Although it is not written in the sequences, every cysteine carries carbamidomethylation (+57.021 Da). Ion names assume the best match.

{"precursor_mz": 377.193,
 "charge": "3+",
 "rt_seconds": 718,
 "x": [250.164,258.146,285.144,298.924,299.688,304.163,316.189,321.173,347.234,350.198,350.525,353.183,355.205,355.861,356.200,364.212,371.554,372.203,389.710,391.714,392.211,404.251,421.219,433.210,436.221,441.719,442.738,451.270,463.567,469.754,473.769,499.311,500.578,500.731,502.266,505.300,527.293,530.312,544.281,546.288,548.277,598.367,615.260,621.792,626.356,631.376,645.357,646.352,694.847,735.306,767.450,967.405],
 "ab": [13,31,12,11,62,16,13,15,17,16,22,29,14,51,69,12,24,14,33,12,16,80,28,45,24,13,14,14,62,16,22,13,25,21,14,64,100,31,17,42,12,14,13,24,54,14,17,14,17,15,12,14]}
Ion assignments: 304.163: y2, 355.861: p-64^3, 391.714: y6^2, 421.219: b4-64, 433.210: y3, 546.288: y4, 645.357: y5
Candidate: M(+15.99)VTHVIEER (0.90)
Modified residues: oxidation on M1; Intensity explained: 15%; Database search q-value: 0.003; Source protein: HTH-type transcriptional regulator (MXAN_3679, Q1D657); Position in protein: 113-121; Organism: Myxococcus xanthus; Precursor neutral mass: 1128.557 Da
Likely also present: ALRGEVTGVTK, charge 3, m/z 377.56; its peaks: 347.234: y3, 404.251: y4, 505.300: y5, 527.293: b5

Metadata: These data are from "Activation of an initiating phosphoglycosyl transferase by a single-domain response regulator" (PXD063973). This one is from Myxococcus xanthus DK 1622. Sample conditions: strain: DK1622 background; material: cells. For digestion, trypsin was used. Instrument: Orbitrap Exploris 480, HCD.